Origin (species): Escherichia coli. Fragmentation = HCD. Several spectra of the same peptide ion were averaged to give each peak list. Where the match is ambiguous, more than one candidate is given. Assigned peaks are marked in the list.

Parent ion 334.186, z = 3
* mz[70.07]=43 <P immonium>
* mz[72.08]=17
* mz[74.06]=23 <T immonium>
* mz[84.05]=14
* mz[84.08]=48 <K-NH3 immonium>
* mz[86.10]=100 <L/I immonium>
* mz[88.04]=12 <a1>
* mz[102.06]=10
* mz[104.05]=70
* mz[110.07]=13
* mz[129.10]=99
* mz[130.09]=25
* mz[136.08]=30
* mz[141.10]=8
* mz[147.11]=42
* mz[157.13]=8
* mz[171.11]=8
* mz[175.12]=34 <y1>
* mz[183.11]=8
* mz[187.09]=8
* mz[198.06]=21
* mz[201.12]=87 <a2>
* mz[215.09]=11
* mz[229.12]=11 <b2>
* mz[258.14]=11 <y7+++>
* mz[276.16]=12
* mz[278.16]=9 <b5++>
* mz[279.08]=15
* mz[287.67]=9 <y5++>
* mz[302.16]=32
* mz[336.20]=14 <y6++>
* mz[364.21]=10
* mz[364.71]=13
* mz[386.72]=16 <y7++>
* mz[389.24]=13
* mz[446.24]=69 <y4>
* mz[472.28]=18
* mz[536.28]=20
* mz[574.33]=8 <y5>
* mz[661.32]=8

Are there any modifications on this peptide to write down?
No, there is none to report.

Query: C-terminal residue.
R (arginine).

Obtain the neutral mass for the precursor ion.
The value is 999.536 Da, the product of (m/z − 1.00728) and 3.

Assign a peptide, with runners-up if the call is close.
DLTPKPSSR (99%)